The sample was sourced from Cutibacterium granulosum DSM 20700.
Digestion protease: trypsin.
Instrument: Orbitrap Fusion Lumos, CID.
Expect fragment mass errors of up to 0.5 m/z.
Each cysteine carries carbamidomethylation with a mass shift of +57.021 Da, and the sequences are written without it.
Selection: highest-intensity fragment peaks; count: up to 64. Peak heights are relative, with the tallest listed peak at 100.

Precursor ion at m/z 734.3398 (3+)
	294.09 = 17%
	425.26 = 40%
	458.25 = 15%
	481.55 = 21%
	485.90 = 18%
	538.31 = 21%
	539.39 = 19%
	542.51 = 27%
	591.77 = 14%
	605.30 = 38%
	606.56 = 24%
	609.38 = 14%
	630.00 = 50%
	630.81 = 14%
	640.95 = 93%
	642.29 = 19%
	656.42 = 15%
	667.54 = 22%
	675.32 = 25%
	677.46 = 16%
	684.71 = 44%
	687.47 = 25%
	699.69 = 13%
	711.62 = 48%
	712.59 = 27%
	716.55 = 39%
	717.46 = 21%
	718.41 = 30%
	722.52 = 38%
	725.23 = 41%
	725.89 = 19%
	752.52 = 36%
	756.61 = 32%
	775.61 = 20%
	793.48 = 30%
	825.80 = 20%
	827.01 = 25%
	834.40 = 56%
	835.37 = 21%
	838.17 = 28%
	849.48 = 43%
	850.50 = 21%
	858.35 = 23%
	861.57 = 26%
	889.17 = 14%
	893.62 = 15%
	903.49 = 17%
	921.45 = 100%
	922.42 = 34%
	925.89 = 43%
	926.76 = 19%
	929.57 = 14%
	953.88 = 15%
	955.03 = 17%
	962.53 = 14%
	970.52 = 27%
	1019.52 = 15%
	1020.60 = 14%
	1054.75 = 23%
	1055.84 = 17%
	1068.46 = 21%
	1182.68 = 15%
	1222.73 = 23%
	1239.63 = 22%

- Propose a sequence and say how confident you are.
  HGTFFQMLGNFSFDDYFK (0.90)

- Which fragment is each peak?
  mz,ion
294.09,y2
425.26,b7 2+ or b4-H2O
591.77,y9 2+
640.95,b11 2+
684.71,b12 2+
687.47,y5
718.41,b6
834.40,y6
835.37,y6 iso1
849.48,b7
850.50,b7 iso1
903.49,y7-H2O
921.45,y7
922.42,y7 iso1
953.88,y15 2+
962.53,b8
1019.52,b9
1068.46,y8
1182.68,y9
1239.63,y10

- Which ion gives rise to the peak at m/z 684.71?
  The ion observed at m/z 684.71 is b12 2+. It represents the first 12 residues (HGTFFQMLGNFS), charge 2+.